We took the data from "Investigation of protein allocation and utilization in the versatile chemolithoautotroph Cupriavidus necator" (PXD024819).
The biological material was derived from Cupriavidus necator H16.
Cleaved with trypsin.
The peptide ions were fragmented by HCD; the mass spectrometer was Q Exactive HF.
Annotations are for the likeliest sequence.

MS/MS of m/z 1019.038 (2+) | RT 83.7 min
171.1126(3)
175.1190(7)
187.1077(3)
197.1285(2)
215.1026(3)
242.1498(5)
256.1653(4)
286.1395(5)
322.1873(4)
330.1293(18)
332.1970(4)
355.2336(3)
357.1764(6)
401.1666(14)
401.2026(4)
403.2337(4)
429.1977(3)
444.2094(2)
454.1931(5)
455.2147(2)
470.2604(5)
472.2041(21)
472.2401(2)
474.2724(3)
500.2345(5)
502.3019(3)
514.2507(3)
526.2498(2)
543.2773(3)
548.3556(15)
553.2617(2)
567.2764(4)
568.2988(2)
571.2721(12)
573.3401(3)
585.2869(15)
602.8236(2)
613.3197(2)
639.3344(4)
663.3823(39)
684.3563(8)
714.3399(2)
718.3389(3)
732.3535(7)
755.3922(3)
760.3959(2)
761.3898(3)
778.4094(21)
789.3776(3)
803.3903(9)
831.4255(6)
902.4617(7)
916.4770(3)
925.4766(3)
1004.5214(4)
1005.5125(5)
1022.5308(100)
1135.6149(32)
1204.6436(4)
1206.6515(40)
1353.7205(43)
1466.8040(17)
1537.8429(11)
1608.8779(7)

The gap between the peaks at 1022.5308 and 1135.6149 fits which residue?
With a residue mass of 113.0841, leucine or isoleucine (L/I) matches the gap of 113.0841.

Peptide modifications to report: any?
Yes. Mods: deamidation on N13.

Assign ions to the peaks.
* 171.1126 = int(VA)
* 175.1190 = y1
* 187.1077 = a2
* 215.1026 = b2
* 242.1498 = int(VAA)
* 256.1653 = int(AAL)
* 286.1395 = int(DVA)
* 322.1873 = y2
* 330.1293 = b3
* 332.1970 = int(ALF)
* 355.2336 = int(VAAL)
* 357.1764 = int(DVAA)
* 401.1666 = int(DDVA)
* 401.2026 = a4
* 403.2337 = int(AALF)
* 429.1977 = b4
* 472.2401 = a5
* 500.2345 = b5
* 543.2773 = a6
* 548.3556 = y4
* 553.2617 = b6-H2O
* 571.2721 = b6
* 663.3823 = y5
* 684.3563 = b7
* 760.3959 = y6-H2O
* 761.3898 = y6-NH3
* 778.4094 = y6
* 831.4255 = b8
* 902.4617 = b9
* 925.4766 = y7
* 1004.5214 = y8-H2O
* 1005.5125 = y8-NH3
* 1022.5308 = y8
* 1135.6149 = y9
* 1206.6515 = y10
* 1353.7205 = y11
* 1466.8040 = y12
* 1537.8429 = y13
* 1608.8779 = y14

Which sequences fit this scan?
VDDVAALFALPFN[Deamidated]DLLFR
Confidence: 99%
Also possible: n/a

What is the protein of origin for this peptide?
Biotin synthase (bioB, Q0KF86), residues 35 to 52.

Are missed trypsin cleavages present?
None were missed.

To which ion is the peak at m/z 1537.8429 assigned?
m/z 1537.8429, ion y13, the last 13 residues (ALFALPFNDLLFR), charge 1+.